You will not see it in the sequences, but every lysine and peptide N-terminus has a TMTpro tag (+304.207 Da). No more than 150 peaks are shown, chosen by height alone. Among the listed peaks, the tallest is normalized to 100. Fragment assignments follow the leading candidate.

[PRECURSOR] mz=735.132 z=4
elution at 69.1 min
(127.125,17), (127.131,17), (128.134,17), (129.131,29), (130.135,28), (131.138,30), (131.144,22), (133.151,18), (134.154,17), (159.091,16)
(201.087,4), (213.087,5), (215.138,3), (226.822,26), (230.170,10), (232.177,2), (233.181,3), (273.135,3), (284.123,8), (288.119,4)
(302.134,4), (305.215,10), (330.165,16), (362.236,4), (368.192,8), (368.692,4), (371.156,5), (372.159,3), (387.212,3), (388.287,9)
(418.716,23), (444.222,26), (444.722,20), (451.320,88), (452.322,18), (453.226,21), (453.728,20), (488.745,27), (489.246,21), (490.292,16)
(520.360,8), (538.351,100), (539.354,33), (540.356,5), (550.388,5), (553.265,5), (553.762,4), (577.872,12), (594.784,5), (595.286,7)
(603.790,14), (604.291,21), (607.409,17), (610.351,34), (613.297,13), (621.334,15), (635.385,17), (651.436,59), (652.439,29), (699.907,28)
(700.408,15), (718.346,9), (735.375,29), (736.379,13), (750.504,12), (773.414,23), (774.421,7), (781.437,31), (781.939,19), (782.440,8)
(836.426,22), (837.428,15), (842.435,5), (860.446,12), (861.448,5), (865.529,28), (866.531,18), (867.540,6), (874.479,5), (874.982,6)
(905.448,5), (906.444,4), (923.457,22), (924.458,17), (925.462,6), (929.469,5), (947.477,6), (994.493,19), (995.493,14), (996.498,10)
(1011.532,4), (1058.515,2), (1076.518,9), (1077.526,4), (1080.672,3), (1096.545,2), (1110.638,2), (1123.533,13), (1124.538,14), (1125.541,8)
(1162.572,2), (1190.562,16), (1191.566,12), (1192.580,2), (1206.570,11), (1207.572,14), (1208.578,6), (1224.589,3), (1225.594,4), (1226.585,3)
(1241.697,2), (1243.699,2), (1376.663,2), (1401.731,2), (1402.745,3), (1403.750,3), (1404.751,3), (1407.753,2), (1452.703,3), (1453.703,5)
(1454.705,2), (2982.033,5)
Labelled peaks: {"451.320": "y1 +K", "550.388": "y2 +V", "607.409": "y3 +G", "520.360": "y4++ +K", "577.872": "y5++ +D", "635.385": "y6++ +D", "699.907": "y7++ +E", "781.437": "y8++ +Y", "874.479": "y9++ +W", "621.334": "y10+++ +N", "610.351": "b3 +TGF", "773.414": "b4 +Y", "860.446": "b5 +S", "947.477": "b6 +S", "1076.518": "b7 +E", "1190.562": "b8 +N", "842.435": "b5-H2O", "929.469": "b6-H2O", "1058.515": "b7-H2O", "1162.572": "a8", "159.091": "immonium W", "305.215": "tag ion", "127.125": "reporter ion", "127.131": "reporter ion", "128.134": "reporter ion", "129.131": "reporter ion", "130.135": "reporter ion", "131.138": "reporter ion", "131.144": "reporter ion", "133.151": "reporter ion", "134.154": "reporter ion", "452.322": "y1 isotope", "700.408": "y7++ isotope", "774.421": "b4 isotope", "781.939": "y8++ isotope", "782.440": "y8++ 2nd isotope", "861.448": "b5 isotope", "874.982": "y9++ isotope", "1077.526": "b7 isotope", "1191.566": "b8 isotope"}
Peptide call: TGFYSSENWYEDDKGVK (high, 98%)
Modifications: only the fixed ones
Theoretical neutral mass: 2936.5014 Da
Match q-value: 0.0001
Organism: Bdellovibrio bacteriovorus
Observed mass: 2936.499 Da
Likely interfering peptide: GQMNTSAETIDVLSK [z=3] - b2 490.292, y2 538.351, y3 651.436, b4 735.375, y4 750.504, b5 836.426, y5 865.529, b6 923.457, b7 994.493, b8 1123.533, b9 1224.589, b11 1452.703

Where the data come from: This one is from Bdellovibrio bacteriovorus HD100. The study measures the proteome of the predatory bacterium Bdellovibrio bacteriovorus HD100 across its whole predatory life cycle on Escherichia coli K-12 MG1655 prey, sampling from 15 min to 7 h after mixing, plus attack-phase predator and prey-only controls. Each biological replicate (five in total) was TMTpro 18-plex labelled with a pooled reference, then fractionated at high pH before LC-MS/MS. Protease used: trypsin. Data were collected on Orbitrap Fusion Lumos.